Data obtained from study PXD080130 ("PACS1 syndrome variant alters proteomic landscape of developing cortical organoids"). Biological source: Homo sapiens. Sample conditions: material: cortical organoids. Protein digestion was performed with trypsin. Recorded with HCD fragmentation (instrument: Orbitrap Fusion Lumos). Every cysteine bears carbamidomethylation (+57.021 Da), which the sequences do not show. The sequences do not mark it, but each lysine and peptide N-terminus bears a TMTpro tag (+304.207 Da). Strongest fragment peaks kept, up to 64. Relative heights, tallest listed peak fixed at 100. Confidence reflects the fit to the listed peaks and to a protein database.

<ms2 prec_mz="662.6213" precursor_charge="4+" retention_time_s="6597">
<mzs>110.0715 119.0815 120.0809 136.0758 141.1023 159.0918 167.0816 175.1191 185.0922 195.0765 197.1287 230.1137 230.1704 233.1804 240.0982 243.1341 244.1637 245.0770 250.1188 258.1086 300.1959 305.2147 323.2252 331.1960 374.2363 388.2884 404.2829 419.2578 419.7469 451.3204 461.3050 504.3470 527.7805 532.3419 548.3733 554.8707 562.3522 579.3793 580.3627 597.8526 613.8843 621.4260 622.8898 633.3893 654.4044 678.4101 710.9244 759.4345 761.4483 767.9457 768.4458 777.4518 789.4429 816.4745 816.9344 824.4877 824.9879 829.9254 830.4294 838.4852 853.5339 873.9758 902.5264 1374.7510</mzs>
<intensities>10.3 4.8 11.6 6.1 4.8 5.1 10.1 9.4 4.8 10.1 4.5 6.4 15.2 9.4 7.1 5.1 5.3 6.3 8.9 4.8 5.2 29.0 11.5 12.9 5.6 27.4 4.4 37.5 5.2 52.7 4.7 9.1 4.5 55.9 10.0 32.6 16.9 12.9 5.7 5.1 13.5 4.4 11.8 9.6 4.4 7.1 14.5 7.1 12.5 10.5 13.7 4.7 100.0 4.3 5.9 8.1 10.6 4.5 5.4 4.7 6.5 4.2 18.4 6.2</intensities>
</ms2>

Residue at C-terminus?
K (lysine).

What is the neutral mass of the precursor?
The value is 2646.456 Da, the product of (m/z − 1.00728) and 4.

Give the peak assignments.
{"451.32": "y1", "579.38": "y2", "554.87": "y4++", "816.93": "y9++", "419.26": "b1", "532.34": "b2", "789.44": "b4", "902.53": "b5", "562.35": "y2-NH3", "710.92": "y8-H3PO4++", "767.95": "y9-H3PO4++", "824.49": "y10-H3PO4++", "504.35": "a2", "633.39": "a3", "761.45": "a4", "230.11": "EQ-CO internal", "240.10": "EQ-H2O internal", "243.13": "LE internal", "258.11": "EQ internal", "305.21": "tag ion", "768.45": "y9-H3PO4++ isotope", "824.99": "y10-H3PO4++ isotope"}

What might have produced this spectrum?
NLEQILNGGES[Phospho]PKQK, probability 0.99

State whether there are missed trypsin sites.
The count is 1, after K13.

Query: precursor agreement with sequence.
We calculate m/z 662.6214, so the error is -0.1 ppm.

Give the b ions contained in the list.
b1, b2, b4 and b5.